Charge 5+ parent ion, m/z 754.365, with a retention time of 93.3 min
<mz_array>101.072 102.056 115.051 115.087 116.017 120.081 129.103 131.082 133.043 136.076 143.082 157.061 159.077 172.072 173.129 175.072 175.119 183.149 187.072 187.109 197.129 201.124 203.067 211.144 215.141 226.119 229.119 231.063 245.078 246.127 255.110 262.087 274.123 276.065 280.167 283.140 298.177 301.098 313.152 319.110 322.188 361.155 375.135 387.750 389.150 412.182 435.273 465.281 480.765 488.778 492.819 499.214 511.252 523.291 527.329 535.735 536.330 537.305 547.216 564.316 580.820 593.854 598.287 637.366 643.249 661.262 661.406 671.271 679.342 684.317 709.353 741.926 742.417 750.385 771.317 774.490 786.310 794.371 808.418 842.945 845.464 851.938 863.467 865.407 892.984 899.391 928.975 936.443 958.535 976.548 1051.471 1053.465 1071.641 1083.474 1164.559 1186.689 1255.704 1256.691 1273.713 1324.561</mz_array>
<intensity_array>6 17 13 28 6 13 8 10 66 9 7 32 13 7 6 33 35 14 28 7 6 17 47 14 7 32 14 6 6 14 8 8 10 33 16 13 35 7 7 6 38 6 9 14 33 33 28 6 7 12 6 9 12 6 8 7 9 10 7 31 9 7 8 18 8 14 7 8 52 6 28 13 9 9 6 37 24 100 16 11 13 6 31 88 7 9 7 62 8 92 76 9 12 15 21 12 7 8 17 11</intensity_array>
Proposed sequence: SDPVIHTLLPLSPQGEVC(cam)DINGTC(cam)LDAADDELFR
Match probability: 99%
Also possible: none found
PTMs: carbamidomethylation on C18 and carbamidomethylation on C24
Formula: C161H255N43O57S2
Calculated mass: 3766.7818 Da
Explained intensity: 76%
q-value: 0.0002
Observed mass: 3766.789 Da
What each peak is:
101.072: imm. Q
102.056: imm. E
115.087: internal AA-CO
120.081: imm. F
131.082: internal GT-CO
133.043: imm. C(cam)
143.082: internal AA
159.077: internal GT
172.072: internal NG
173.129: internal LS-CO
175.072: a2
175.119: y1
183.149: internal LP-CO
187.072: internal GE
197.129: internal PV
201.124: internal LS
203.067: b2
211.144: internal LP
215.141: internal TL
226.119: internal PQ
229.119: internal EV
231.063: internal DD
245.078: internal DE
246.127: internal C(cam)L-CO
262.087: internal TC(cam)
274.123: internal C(cam)L
276.065: internal C(cam)D
280.167: internal PLS-H2O
283.140: internal PQG
298.177: internal PLS
301.098: internal GTC(cam)-H2O
313.152: internal SPQ
319.110: internal GTC(cam)
322.188: y2
375.135: internal VC(cam)D
389.150: internal EVC(cam)
412.182: internal PQGE
435.273: y3
465.281: internal IHTL
488.778: b9 2+
511.252: internal PQGEV
523.291: internal PLSPQ
537.305: b10 2+
564.316: y4
637.366: b12 2+
661.406: internal PVIHTL
679.342: y5
750.385: b7
794.371: y6
842.945: b16 2+
863.467: b8
865.407: y7
936.443: y8
958.535: b9-H2O
976.548: b9
1051.471: y9
1164.559: y10
1186.689: b11
1255.704: b12-H2O
1273.713: b12

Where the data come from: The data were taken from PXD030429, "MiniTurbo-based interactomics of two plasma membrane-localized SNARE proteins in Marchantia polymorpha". The analysed material came from Marchantia polymorpha. Streptavidin or Myc-Trap pulldown, on-bead trypsin digestion, stage-tip desalting; nanoLC C18 (EASY-nLC) coupled to Q Exactive (Plus), DDA Top10/Top15 HCD. Digestion of the proteins employed trypsin. Spectra were acquired by HCD fragmentation; the instrument was Q Exactive.